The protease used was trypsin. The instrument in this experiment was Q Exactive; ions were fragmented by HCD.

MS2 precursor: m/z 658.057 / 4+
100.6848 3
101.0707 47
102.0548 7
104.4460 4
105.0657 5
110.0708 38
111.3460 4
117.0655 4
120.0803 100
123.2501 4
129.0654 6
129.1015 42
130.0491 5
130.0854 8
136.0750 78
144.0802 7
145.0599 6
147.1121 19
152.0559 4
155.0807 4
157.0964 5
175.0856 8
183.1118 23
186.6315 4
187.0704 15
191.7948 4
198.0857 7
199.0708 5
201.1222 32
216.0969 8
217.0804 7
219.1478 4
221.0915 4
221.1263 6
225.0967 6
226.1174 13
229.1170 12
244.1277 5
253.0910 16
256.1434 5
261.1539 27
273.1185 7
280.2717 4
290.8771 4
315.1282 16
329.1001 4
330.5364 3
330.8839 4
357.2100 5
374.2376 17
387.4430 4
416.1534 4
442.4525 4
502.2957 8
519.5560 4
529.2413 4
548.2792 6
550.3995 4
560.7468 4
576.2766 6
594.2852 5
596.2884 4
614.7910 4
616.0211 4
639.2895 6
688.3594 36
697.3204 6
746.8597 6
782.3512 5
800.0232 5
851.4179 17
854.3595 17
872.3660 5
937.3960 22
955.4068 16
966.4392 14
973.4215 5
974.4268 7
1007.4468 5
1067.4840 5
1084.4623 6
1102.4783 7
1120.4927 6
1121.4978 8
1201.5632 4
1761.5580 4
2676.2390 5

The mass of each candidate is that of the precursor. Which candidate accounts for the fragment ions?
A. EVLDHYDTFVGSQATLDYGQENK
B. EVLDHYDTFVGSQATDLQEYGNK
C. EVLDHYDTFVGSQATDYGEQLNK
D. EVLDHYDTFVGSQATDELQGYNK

Select C (EVLDHYDTFVGSQATDYGEQLNK).

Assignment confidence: 0.99
Marked peaks: 101.07 [Imm-Q], 102.05 [a1], 110.07 [Imm-H], 117.07 [internal GS-CO], 120.08 [Imm-F], 129.10 [y1-H2O], 130.09 [y1-NH3], 136.08 [Imm-Y], 145.06 [internal GS], 147.11 [y1], 157.10 [internal VG], 187.07 [internal GE], 198.09 [internal SQ-H2O], 199.07 [internal DT-H2O], 201.12 [a2], 216.10 [internal SQ], 217.08 [internal DT], 221.09 [internal YG], 225.10 [internal DH-CO], 229.12 [b2], 244.13 [y2-NH3], 253.09 [internal DH], 261.15 [y2], 273.12 [internal GSQ], 315.13 [internal GEQ], 357.21 [y3-NH3], 374.24 [y3], 416.15 [internal DHY], 502.30 [y4], 529.24 [internal LDHY], 560.75 [b9++], 576.28 [b5-H2O], 594.29 [b5], 688.36 [y6], 851.42 [y7], 854.36 [b7-H2O], 872.37 [b7], 955.41 [b8-H2O], 966.44 [y8], 973.42 [b8], 1102.48 [b9-H2O], 1120.49 [b9], 1121.50 [y10-NH3]